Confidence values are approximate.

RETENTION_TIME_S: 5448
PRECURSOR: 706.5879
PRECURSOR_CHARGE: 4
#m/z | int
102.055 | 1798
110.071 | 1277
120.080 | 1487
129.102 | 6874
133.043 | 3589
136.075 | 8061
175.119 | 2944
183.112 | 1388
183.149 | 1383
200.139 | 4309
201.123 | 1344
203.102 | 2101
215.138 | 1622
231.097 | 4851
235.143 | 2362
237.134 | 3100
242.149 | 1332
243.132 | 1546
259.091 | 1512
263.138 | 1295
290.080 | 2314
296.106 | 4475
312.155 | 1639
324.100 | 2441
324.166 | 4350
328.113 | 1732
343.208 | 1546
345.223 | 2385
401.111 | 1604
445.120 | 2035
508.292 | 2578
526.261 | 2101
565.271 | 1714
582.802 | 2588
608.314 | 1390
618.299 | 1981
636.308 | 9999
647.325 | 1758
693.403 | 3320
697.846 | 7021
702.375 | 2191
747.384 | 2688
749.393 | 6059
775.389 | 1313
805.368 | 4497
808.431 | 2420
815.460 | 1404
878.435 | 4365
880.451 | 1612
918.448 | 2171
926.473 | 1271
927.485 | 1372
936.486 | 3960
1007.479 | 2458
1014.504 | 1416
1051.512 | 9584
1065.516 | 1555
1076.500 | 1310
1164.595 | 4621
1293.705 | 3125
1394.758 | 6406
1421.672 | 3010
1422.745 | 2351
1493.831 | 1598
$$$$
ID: VHSPSGALEEC[Carbamidomethyl]YVTEIDQDK[Carbamidomethyl]YAVR [75%]
Precursor neutral mass: 2822.322 Da
Ions assigned:
175.12 y1+
345.22 y3+
693.40 y5+
808.43 y6+
936.49 y7+
1051.51 y8+
526.26 y8++
1164.60 y9+
582.80 y9++
647.33 y10++
697.85 y11++
747.38 y12++
237.13 b2+
324.17 b3+
565.27 b6+
636.31 b7+
749.39 b8+
878.44 b9+
1007.48 b10+
618.30 b7-H2O+
608.31 a7+
183.11 int VT-H2O
201.12 int VT
203.10 int TE-CO
215.14 int LE-CO
231.10 int TE
235.14 int YV-CO
242.15 int GAL
243.13 int LE
259.09 int EE
263.14 int YV
290.08 int EC[Carbamidomethyl]
296.11 int C[Carbamidomethyl]Y-CO
324.10 int C[Carbamidomethyl]Y
102.06 imm. E
110.07 imm. H
133.04 imm. C(cam)
136.08 imm. Y

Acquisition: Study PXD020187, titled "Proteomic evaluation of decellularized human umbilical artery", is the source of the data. The biological source of the sample is Homo sapiens. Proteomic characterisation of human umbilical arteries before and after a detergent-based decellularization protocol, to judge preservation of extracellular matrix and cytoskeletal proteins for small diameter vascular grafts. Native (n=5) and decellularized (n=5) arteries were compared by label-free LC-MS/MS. Sample details: material: umbilical artery; treatment: native (not decellularized). Proteins were digested with trypsin. The instrument in this experiment was LTQ; ions were fragmented by HCD.